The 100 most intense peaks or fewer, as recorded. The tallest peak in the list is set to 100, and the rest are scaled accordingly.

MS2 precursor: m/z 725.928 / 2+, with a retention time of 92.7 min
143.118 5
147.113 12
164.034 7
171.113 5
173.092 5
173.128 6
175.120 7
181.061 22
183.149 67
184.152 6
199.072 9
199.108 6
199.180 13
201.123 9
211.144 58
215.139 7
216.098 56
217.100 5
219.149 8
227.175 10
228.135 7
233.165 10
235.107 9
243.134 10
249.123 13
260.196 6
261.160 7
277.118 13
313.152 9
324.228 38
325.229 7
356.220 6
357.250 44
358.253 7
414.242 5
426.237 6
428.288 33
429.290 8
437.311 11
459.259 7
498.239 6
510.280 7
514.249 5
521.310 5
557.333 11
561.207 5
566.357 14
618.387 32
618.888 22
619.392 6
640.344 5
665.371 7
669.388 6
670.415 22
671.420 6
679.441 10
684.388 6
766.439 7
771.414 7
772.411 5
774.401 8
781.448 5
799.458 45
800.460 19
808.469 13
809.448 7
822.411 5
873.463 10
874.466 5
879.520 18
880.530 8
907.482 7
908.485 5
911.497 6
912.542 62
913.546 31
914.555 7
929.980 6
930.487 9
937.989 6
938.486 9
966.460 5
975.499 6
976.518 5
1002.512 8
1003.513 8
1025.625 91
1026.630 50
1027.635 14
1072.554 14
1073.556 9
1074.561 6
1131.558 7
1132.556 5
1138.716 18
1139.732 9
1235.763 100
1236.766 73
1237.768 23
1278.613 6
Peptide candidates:
1. SQPILLELEAPLK (confident, 99%)
Modified residues: none
Formula: C67H115N15O20
Calculated mass: 1449.8443 Da
Cleavages seen: 11 of 12
Precursor neutral mass: 1449.841 Da
Marked peaks: 147.113 y1 | 260.196 y2 | 357.250 y3 | 428.288 y4 | 557.333 y5 | 670.415 y6 | 799.458 y7 | 912.542 y8 | 1025.625 y9 | 1138.716 y10 | 1235.763 y11 | 618.387 y11 2+ | 216.098 b2 | 313.152 b3 | 426.237 b4 | 781.448 b7 | 199.072 b2-NH3 | 521.310 b5-H2O | 183.149 PI-CO internal | 199.180 IL-CO internal | 211.144 PI internal | 215.139 LE-CO internal | 227.175 IL internal | 243.134 LE internal | 324.228 PIL internal | 356.220 LLE internal | 437.311 PILL internal | 566.357 PILLE internal | 679.441 PILLEL internal | 184.152 PI-CO internal 13C | 217.100 b2 13C | 325.229 PIL internal 13C | 358.253 y3 13C | 429.290 y4 13C | 618.888 y11 2+ 13C | 619.392 y11 2+ 13C2 | 671.420 y6 13C | 800.460 y7 13C | 913.546 y8 13C | 914.555 y8 13C2 | 1026.630 y9 13C | 1027.635 y9 13C2 | 1236.766 y11 13C | 1237.768 y11 13C2

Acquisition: The sample material stems from Homo sapiens. Urea lysis, TCEP/iodoacetamide, Lys-C then trypsin digestion, C18 desalting, hSAX fractionation pooled into 4 fractions; nanoLC C18 50 cm, 220 min gradient, Q Exactive Top10 HCD, label-free quantification. Experimental condition: strain: NB4; material: cells; medium: RPMI-1640; method: label-free nanoLC-MS/MS, Q Exactive, Top10 HCD. MS/MS fragmentation: HCD.